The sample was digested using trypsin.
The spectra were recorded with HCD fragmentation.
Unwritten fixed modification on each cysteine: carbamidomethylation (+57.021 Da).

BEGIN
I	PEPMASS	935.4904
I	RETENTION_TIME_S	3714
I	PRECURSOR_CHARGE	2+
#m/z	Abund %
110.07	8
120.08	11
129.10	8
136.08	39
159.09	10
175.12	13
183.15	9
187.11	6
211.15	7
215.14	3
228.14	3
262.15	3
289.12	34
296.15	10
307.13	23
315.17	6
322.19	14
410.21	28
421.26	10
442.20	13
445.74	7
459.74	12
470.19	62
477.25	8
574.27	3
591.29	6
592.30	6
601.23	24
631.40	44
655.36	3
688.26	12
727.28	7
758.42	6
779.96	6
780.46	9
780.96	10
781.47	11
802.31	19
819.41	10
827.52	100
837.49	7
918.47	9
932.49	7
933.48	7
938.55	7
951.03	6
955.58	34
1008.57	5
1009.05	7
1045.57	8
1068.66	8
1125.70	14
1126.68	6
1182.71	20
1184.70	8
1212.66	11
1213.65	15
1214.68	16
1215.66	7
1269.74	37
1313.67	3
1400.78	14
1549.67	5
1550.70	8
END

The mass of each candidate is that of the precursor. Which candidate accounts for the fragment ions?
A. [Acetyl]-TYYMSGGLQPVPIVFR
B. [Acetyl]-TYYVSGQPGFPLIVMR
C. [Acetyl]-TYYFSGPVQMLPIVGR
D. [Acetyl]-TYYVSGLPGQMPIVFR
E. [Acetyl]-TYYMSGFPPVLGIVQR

Answer: A ([Acetyl]-TYYMSGGLQPVPIVFR). Matching the b and y ions to the spectrum gives 15 for A, 6 for B, 4 for C, 8 for D and 8 for E.

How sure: very strong, 99%
Labelled peaks: 827.52: y7; 470.19: b3; 631.40: y5; 136.08: imm. Y; 1269.74: y12; 955.58: y8; 289.12: b2-H2O; 601.23: b4; 307.13: b2; 1182.71: y11; 802.31: b7; 1400.78: y13; 322.19: y2; 442.20: a3; 175.12: y1; 688.26: b5; 120.08: imm. F; 421.26: y3; 183.15: internal PI-CO; 1068.66: y9; 938.55: y8-NH3; 727.28: b6-H2O; 211.15: internal PI; 315.17: internal SGGL; 228.14: internal GGL